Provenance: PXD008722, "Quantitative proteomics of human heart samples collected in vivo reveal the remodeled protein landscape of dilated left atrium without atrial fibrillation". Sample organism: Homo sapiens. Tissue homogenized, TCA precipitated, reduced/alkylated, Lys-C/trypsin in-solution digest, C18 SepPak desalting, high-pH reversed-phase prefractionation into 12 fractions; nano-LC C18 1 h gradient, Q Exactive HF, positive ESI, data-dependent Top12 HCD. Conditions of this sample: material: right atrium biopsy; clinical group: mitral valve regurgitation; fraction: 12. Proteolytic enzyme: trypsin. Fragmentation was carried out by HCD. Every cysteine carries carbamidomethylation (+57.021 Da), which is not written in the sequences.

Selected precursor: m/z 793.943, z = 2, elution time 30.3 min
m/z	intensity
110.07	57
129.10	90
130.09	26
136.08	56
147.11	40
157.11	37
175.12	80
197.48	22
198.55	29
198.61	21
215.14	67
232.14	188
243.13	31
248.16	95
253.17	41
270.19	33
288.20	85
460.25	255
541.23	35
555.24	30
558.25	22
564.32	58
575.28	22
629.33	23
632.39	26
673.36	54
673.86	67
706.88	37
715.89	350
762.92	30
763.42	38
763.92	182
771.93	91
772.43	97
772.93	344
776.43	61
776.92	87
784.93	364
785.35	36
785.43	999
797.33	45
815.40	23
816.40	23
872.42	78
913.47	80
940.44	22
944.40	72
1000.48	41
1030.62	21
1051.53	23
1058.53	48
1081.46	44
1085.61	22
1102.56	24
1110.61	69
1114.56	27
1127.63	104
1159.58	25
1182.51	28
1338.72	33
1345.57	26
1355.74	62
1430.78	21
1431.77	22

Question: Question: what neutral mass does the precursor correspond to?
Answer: Mass (neutral) 1585.871 Da, computed as (m/z − 1.00728) × 2.

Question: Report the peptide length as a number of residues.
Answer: Its length is 13 residues.

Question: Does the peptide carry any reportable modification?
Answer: None.

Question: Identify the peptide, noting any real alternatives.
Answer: LRFTRPLQDVEGR
Match confidence: 0.98

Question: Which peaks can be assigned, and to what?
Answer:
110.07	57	unassigned
129.10	90	unassigned
130.09	26	unassigned
136.08	56	unassigned
147.11	40	unassigned
157.11	37	y1-H2O
175.12	80	y1
197.48	22	unassigned
198.55	29	unassigned
198.61	21	unassigned
215.14	67	unassigned
232.14	188	y2
243.13	31	unassigned
248.16	95	unassigned
253.17	41	b2-NH3
270.19	33	b2
288.20	85	unassigned
460.25	255	y4
541.23	35	unassigned
555.24	30	unassigned
558.25	22	y5-NH3
564.32	58	b9^2
575.28	22	y5
629.33	23	unassigned
632.39	26	unassigned
673.36	54	unassigned
673.86	67	unassigned
706.88	37	b12^2
715.89	350	unassigned
762.92	30	unassigned
763.42	38	unassigned
763.92	182	unassigned
771.93	91	unassigned
772.43	97	unassigned
772.93	344	unassigned
776.43	61	unassigned
776.92	87	unassigned
784.93	364	parent-H2O^2
785.35	36	unassigned
785.43	999	parent-NH3^2
797.33	45	unassigned
815.40	23	unassigned
816.40	23	unassigned
872.42	78	unassigned
913.47	80	y8
940.44	22	unassigned
944.40	72	unassigned
1000.48	41	unassigned
1030.62	21	unassigned
1051.53	23	unassigned
1058.53	48	unassigned
1081.46	44	unassigned
1085.61	22	unassigned
1102.56	24	unassigned
1110.61	69	b9-NH3
1114.56	27	unassigned
1127.63	104	b9
1159.58	25	unassigned
1182.51	28	unassigned
1338.72	33	b11-NH3
1345.57	26	unassigned
1355.74	62	b11
1430.78	21	unassigned
1431.77	22	unassigned

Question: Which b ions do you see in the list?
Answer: b2, b9, b11 and b12.

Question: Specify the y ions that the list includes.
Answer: y1, y2, y4, y5 and y8.

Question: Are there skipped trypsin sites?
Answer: Cleavage did not occur after R2; the total is 1.